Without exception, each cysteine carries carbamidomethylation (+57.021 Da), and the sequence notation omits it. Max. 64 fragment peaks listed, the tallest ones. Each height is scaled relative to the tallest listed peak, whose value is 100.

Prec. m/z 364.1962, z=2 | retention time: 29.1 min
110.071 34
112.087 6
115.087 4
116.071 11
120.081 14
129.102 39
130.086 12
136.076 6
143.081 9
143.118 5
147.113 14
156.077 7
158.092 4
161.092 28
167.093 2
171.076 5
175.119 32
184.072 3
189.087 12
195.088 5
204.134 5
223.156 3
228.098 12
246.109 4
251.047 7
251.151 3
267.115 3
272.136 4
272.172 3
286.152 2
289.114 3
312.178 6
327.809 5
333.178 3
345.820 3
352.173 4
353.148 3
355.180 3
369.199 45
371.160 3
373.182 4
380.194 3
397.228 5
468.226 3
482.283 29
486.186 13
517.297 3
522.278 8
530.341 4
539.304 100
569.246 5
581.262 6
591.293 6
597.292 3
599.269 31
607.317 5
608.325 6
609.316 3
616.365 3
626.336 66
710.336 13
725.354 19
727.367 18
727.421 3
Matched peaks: 110.071 -> immonium H | 112.087 -> immonium R-NH3 | 158.092 -> y1-NH3+ | 161.092 -> a2+ | 167.093 -> internal GH-CO | 171.076 -> b2-H2O+ | 175.119 -> y1+ | 189.087 -> b2+ | 195.088 -> internal GH | 228.098 -> b3-H2O+ | 246.109 -> b3+ | 312.178 -> y2+ | 352.173 -> y3-NH3+ | 369.199 -> y3+ | 482.283 -> y4+ | 522.278 -> y5-NH3+ | 539.304 -> y5+ | 608.325 -> y6-H2O+ | 609.316 -> y6-NH3+ | 626.336 -> y6+
Top hit: TSGLGHR
Assignment confidence: firm, 99%
Molecular formula: C29H50N12O10
Calculated monoisotopic mass: 726.3773 Da
Error: +0.8 ppm
Matched intensity: 56%
Backbone bonds with an ion: 6 of 6
Termini: one end was not made by the enzyme
Order not shown by the fragments: none

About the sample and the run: The proteins underwent trypsin digestion. The spectra were recorded on Orbitrap Exploris 480.